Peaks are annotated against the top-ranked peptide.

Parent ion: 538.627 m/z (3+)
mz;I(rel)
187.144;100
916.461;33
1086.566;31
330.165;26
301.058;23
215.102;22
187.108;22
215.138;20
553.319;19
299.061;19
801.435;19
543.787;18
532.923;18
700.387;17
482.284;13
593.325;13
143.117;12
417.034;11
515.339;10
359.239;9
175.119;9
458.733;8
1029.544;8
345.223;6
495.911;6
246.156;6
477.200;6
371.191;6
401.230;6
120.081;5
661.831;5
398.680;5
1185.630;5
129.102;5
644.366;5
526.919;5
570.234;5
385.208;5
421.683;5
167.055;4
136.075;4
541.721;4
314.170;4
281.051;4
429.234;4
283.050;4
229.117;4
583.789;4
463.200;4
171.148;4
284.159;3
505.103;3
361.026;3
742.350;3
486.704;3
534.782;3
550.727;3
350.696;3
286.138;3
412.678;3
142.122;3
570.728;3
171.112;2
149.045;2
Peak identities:
175.12  y1+ +R
246.16  y2+ +A
345.22  y3+ +V
482.28  y4+ +H
553.32  y5+ +A
700.39  y6+ +F
350.70  y6++
801.44  y7+ +T
916.46  y8+ +D
458.73  y8++
1029.54  y9+ +L
1086.57  y10+ +G
543.79  y10++
1185.63  y11+ +V
593.33  y11++
215.14  b2+ +TL
330.17  b3+ +D
429.23  b4+ +V
534.78  y10-H2O++
187.14  a2+
143.12  int(GL-CO)
171.11  int(GL)
187.11  int(DV-CO)
215.10  int(DV)
229.12  int(LD)
286.14  int(GLD)
314.17  int(DVV)
371.19  int(DVVG)
385.21  int(VGLD)
120.08  imm(F)
Putative peptide: TLDVVGLDTFAHVAR (99%)
Chemical formula: C72H116N20O22
Intensity explained: 69%
Bond coverage: 13 of 14
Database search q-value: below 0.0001
Protein: Enoyl-CoA hydratase/3-hydroxyacyl-CoA dehydrogenase (BATR1942_14340, A0ABM5M0Z0)
Residues: 253-267
Organism: Bacillus atrophaeus
Observed mass: 1612.859 Da
Residues the ladder does not order: T1-L2

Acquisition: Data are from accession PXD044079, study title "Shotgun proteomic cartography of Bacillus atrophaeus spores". organism=Bacillus atrophaeus ATCC 9372. Digestion: trypsin. The data come from Q Exactive HF.